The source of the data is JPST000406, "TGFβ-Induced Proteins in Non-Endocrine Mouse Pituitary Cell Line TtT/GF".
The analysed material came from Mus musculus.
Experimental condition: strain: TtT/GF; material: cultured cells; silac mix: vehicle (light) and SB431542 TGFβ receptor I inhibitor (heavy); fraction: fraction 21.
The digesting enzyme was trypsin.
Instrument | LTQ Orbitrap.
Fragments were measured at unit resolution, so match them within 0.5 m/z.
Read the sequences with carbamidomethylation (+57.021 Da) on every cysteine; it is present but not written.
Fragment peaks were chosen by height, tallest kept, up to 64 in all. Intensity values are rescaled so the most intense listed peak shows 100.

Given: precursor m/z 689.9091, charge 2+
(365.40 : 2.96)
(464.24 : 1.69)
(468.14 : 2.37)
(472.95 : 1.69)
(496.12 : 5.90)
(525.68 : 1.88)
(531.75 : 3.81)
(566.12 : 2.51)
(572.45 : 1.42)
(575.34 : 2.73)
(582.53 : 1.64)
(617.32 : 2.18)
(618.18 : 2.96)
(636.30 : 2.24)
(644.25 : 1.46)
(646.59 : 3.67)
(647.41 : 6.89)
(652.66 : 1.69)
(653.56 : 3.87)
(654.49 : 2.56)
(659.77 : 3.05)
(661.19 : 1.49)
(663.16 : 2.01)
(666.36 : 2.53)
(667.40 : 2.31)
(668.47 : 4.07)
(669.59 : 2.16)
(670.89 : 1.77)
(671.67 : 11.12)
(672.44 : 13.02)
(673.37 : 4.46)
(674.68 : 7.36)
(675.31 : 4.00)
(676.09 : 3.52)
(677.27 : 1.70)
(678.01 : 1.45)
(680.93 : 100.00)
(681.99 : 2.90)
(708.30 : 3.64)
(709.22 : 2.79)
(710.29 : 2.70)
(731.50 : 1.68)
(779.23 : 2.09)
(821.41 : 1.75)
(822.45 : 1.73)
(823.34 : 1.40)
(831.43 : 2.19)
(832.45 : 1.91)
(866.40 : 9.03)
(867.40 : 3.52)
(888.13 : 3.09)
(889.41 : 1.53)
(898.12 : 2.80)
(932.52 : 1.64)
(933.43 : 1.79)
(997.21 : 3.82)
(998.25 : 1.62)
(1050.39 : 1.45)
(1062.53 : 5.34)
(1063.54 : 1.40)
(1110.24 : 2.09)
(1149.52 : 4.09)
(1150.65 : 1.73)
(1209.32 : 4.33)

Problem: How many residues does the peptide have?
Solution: Number of residues: 13.

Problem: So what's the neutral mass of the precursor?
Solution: M = (m/z − 1.00728) × 2 = 1377.804 Da.

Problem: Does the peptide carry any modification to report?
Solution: Yes, it bears a heavy SILAC label on K13.

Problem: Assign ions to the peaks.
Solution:
mz,ion
708.30,y6
866.40,y8
1062.53,y10
531.75,y10^2
1149.52,y11
575.34,y11^2
496.12,b5-NH3
680.93,p-H2O^2
867.40,y8 isotope
1063.54,y10 isotope
1150.65,y11 isotope

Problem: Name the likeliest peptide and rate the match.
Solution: QTSPVSAMLVLVK(+6)
Confidence: 99%
Competing matches: none in contention

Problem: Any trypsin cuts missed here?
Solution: No site was missed.

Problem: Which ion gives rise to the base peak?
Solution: The signal at m/z 680.93 corresponds to p-H2O^2, namely the whole peptide after loss of water.

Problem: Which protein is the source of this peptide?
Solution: EGF-containing fibulin-like extracellular matrix protein 1 (Efemp1, Q8BPB5), residues 441 to 453.